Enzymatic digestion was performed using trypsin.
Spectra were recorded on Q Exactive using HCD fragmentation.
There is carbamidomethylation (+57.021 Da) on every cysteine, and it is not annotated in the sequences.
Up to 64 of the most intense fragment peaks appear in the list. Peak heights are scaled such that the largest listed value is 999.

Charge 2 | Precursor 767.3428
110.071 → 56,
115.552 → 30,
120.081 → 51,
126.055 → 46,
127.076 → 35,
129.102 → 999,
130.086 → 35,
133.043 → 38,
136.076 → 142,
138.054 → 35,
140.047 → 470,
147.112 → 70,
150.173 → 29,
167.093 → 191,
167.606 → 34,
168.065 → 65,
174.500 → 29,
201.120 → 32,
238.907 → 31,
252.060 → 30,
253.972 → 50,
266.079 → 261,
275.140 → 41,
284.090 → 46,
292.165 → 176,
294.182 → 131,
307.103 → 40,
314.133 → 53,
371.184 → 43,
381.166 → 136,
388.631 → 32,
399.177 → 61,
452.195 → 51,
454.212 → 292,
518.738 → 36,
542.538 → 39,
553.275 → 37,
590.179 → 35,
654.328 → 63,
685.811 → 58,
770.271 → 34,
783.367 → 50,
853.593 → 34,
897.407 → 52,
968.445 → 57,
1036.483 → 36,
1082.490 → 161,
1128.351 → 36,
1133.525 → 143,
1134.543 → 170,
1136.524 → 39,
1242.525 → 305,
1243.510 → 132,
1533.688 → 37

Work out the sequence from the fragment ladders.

Converting the precursor at m/z 767.3428 (2+) to neutral mass gives 1532.671 Da.

y ladder as read from the C-terminus, with water plus a proton (19.018) as the base:
y1 147.112: +128.094 = K
y2 294.182: +147.070 = F
y3 454.212: +160.030 = C(+57.02)
y4 553.275: +99.063 = V
y5 654.328: +101.053 = T
y6 783.367: +129.039 = E
y7 897.407: +114.040 = N
y8 968.445: +71.038 = A
y9 1082.490: +114.045 = N
y10 1242.525: +160.035 = C(+57.02)
From the final y ion to the whole peptide (MH+): 291.15 = a mass that would fit K + Y

Take a proton (1.007) as the start and read the b series from the N-terminus:
b2 292.165: +291.158 = a mass that would fit K + Y
b3 452.195: +160.030 = C(+57.02)

Combined: [gap 291.158]CNANETVCFK. These steps give only the mass of each gap.

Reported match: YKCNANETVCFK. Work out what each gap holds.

- YK: calculated 291.158, observed 291.158
Calculated mass 1532.675 Da; observed 1532.671 Da.

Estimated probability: 99%
Ions assigned: [(147.11, "y_1 +K"), (294.18, "y_2 +F"), (454.21, "y_3 +C"), (553.28, "y_4 +V"), (654.33, "y_5 +T"), (783.37, "y_6 +E"), (897.41, "y_7 +N"), (968.45, "y_8 +A"), (1082.49, "y_9 +N"), (1242.53, "y_10 +C"), (685.81, "y_11(2+) +K"), (292.17, "b_2 +YK"), (452.20, "b_3 +C"), (129.10, "y_1-H2O"), (130.09, "y_1-NH3"), (275.14, "b_2-NH3"), (1533.69, "parent"), (120.08, "Imm-F"), (133.04, "Imm-C(cam)"), (136.08, "Imm-Y")]